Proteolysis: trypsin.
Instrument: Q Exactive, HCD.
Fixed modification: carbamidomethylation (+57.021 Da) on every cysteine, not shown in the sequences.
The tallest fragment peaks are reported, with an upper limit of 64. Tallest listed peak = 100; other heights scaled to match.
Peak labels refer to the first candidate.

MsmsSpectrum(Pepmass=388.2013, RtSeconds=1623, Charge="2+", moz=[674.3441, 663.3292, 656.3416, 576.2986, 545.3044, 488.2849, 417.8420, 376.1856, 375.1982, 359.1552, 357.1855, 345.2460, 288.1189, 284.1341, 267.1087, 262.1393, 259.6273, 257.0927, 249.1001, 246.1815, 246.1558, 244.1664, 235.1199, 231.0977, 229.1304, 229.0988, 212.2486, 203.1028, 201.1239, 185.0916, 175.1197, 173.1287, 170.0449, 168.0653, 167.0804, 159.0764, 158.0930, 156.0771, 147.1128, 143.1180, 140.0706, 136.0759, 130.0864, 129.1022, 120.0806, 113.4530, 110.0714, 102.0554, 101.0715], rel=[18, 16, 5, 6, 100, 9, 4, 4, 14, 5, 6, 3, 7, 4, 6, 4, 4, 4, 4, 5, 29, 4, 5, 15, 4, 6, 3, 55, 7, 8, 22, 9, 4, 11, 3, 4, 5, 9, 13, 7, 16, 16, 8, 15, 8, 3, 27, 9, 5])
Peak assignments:
175.1197: y1
246.1558: y2
375.1982: y3
488.2849: y4
545.3044: y5
674.3441: y6
231.0977: b2
288.1189: b3
158.0930: y1-NH3
229.1304: y2-NH3
357.1855: y3-H2O
656.3416: y6-H2O
203.1028: a2
102.0554: imm E
Candidate peptides: {"TEGIEAR": "99%"}
PTMs: none | Monoisotopic mass: 774.3872 Da | Explained intensity: 53% | Bond coverage: 6 of 6 | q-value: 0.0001